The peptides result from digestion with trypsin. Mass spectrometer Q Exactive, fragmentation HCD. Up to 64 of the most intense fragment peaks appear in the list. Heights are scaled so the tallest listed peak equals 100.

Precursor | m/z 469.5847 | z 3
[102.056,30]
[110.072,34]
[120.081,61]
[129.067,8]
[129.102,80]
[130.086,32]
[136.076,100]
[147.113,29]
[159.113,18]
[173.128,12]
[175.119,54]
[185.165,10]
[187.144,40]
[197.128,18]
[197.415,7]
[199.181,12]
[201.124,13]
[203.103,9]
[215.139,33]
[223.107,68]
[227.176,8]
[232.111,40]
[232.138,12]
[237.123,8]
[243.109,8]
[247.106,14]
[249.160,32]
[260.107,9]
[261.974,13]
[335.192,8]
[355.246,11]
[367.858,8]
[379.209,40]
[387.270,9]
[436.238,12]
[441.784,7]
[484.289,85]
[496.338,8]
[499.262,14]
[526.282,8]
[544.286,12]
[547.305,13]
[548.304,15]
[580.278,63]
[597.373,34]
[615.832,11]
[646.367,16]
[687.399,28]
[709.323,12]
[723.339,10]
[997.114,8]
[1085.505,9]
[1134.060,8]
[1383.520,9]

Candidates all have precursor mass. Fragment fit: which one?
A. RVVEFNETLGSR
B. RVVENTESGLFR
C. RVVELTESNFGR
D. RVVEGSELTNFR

Choice C (RVVELTESNFGR). Ion matches (b and y): 3 for A, 3 for B, 8 for C and 4 for D.

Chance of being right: 99%
Explained peaks: 102.056 is Imm-E, 120.081 is b2-NH3(2+), 175.119 is y1, 232.138 is y2, 355.246 is b3, 379.209 is y3, 484.289 is b4, 580.278 is y5, 597.373 is b5, 709.323 is y6